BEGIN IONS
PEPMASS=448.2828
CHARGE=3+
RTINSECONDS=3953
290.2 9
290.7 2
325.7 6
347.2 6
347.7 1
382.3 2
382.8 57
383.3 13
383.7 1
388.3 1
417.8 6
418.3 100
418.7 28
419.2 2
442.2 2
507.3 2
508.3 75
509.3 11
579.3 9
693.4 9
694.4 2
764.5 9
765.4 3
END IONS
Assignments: {"y3(2+)": 290.2, "y4(2+)": 325.7, "b4(2+)": 347.2, "b5(2+)": 382.8, "b6(2+)": 418.7, "y2": 508.3, "y2+i": 509.3, "y3": 579.3, "b4": 693.4, "b4+i": 694.4, "b5": 764.5, "b5+i": 765.4}
Hits:
1. [TMTpro]-IGFAAAGK[TMTpro] | high, 99%
Chemical formula: C50[13C]14H105N11[15N]4O15 | Error: +0.0 ppm | Backbone bonds with an ion: 3 of 7 | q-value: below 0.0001 | From protein: Proteasome subunit alpha (prcA, A0A291Q4N4) | Taxon: Streptomyces formicae

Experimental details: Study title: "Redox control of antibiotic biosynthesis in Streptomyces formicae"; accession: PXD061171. Origin (species): Streptomyces formicae. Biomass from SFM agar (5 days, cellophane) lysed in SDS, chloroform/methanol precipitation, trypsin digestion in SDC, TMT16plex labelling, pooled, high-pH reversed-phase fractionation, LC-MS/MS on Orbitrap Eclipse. Enzymatic digestion was performed using trypsin. Fragmentation: CID; instrument: Orbitrap Eclipse. Fragment masses are of low resolution, good to about 0.5 m/z.